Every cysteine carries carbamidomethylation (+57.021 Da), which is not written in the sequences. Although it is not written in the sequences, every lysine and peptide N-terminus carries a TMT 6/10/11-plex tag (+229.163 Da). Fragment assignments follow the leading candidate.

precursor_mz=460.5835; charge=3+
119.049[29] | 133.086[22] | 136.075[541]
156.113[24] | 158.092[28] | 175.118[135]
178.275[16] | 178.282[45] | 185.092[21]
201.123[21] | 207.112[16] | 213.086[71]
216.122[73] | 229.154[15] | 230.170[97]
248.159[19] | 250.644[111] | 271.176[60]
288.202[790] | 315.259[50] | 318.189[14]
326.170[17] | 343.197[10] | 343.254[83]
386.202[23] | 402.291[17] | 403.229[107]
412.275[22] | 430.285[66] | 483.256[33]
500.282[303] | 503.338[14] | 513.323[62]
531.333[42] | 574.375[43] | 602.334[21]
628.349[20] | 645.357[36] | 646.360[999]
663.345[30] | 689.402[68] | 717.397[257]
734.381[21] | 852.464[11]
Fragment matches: y1 +R = 175.118; y2 +L = 288.202; y3 +D = 403.229; y4 +P = 500.282; y4^2 = 250.644; y5 +Y = 663.345; y6 +A = 734.381; b1 +L = 343.254; b2 +S = 430.285; b3 +T = 531.333; b4 +D = 646.360; b5 +A = 717.397; y1-NH3 = 158.092; y2-NH3 = 271.176; y3-NH3 = 386.202; y4-NH3 = 483.256; b2-H2O = 412.275; b3-H2O = 513.323; b4-H2O = 628.349; a1 = 315.259; a2 = 402.291; a3 = 503.338; a5 = 689.402; int. PD-CO = 185.092; int. PD = 213.086; int. PDL = 326.170; immonium Y = 136.075; tag ion = 230.170
Interpretation: LSTDAYPDLR (0.99)
Calculated monoisotopic mass: 1378.7295 Da
Share of listed intensity explained: 91%
Bond coverage: 9 of 9
Neutral mass: 1378.729 Da
Order not shown by the fragments: none

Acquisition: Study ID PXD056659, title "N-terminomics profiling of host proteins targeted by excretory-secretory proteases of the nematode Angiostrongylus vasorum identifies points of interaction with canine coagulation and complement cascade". Species in the dataset: Canis lupus familiaris and Angiostrongylus vasorum. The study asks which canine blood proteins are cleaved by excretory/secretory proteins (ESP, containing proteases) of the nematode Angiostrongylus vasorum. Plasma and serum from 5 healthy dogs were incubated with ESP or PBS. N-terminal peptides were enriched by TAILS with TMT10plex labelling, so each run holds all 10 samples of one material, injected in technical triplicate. ProteoMiner enrichment, reduction/alkylation, TMT10plex N-terminal labelling, pooling, trypsin digestion, HPG-ALD polymer negative selection (TAILS), C18 cleanup; nanoLC C18 Orbitrap Fusion Lumos DDA, HCD, positive mode. Experimental condition: material: plasma (citrate); health: healthy; tmt channels: Angiostrongylus vasorum ESP-treated and PBS control, 5 dogs each; extract: post-polymer N-terminal peptides (TAILS). Proteins were proteolysed with trypsin. Fragment spectra were generated by HCD and measured on Orbitrap Fusion Lumos.